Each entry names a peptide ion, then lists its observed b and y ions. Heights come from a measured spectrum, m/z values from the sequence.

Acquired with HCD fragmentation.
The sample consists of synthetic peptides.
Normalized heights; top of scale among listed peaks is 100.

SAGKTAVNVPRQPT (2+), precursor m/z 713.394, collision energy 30
* 120.066 (3) [y1]
* 159.076 (7) [b2]
* 216.098 (3) [b3]
* 217.118 (17) [y2]
* 344.193 (24) [b4]
* 445.241 (24) [b5]
* 516.278 (21) [b6]
* 541.309 (7) [b11²⁺]
* 598.331 (100) [y5]
* 605.339 (14) [b12²⁺]
* 605.849 (21) [y11²⁺]
* 615.346 (24) [b7]
* 634.359 (24) [y12²⁺]
* 697.399 (21) [y6]
* 729.389 (7) [b8]
* 811.442 (72) [y7]
* 828.457 (17) [b9]
* 910.510 (48) [y8]
* 981.548 (52) [y9]
* 1082.595 (83) [y10]
* 1209.670 (7) [b12]

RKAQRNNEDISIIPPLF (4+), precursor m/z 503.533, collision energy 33
* 166.086 (31) [y1]
* 279.170 (2) [y2]
* 371.523 (6) [b9³⁺]
* 376.223 (4) [y3]
* 438.229 (8) [b11³⁺]
* 473.276 (20) [y4]
* 475.923 (2) [b12³⁺]
* 499.268 (2) [b8²⁺]
* 556.781 (22) [b9²⁺]
* 613.323 (5) [b10²⁺]
* 656.839 (42) [b11²⁺]
* 713.381 (100) [b12²⁺]
* 769.924 (39) [b13²⁺]

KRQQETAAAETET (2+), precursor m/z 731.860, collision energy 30
* 120.066 (5) [y1]
* 249.108 (13) [y2]
* 350.156 (22) [y3]
* 421.728 (8) [b7²⁺]
* 457.246 (24) [b8²⁺]
* 492.765 (32) [b9²⁺]
* 541.320 (9) [b4]
* 557.286 (63) [b10²⁺]
* 607.810 (57) [b11²⁺]
* 672.331 (100) [b12²⁺]
* 771.411 (10) [b6]
* 842.448 (17) [b7]
* 913.485 (43) [b8]
* 984.522 (37) [b9]
* 1113.565 (53) [b10]
* 1214.612 (22) [b11]

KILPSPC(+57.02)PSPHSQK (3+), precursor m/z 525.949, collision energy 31
* 147.113 (6) [y1]
* 242.186 (7) [b2]
* 275.171 (2) [y2]
* 298.661 (7) [y5²⁺]
* 318.708 (4) [b6²⁺]
* 355.270 (28) [b3]
* 362.203 (13) [y3]
* 390.704 (18) [y7²⁺]
* 398.723 (3) [b7²⁺]
* 452.323 (4) [b4]
* 470.719 (7) [y8²⁺]
* 499.262 (8) [y4]
* 519.245 (54) [y9²⁺]
* 539.355 (53) [b5]
* 562.761 (10) [y10²⁺]
* 596.315 (49) [y5]
* 611.288 (32) [y11²⁺]
* 636.408 (8) [b6]
* 651.337 (2) [b12²⁺]
* 667.830 (26) [y12²⁺]
* 683.347 (11) [y6]
* 715.366 (1) [b13²⁺]
* 724.372 (2) [y13²⁺]
* 780.400 (100) [y7]
* 796.439 (14) [b7]
* 940.431 (6) [y8]
* 980.523 (2) [b9]
* 1037.483 (12) [y9]
* 1124.515 (4) [y10]
* 1221.568 (2) [y11]

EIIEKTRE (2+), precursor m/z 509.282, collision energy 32
* 243.134 (40) [b2]
* 267.156 (3) [y4²⁺]
* 304.162 (5) [y2]
* 331.677 (5) [y5²⁺]
* 356.218 (3) [b3]
* 388.219 (40) [y6²⁺]
* 405.209 (23) [y3]
* 435.756 (16) [b7²⁺]
* 444.761 (17) [y7²⁺]
* 533.304 (59) [y4]
* 662.347 (90) [y5]
* 775.431 (100) [y6]
* 888.515 (2) [y7]

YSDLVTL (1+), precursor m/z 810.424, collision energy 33
* 233.150 (8) [y2]
* 251.103 (8) [b2]
* 332.218 (1) [y3]
* 366.130 (100) [b3]
* 479.214 (26) [b4]
* 578.282 (5) [b5]
* 679.330 (2) [b6]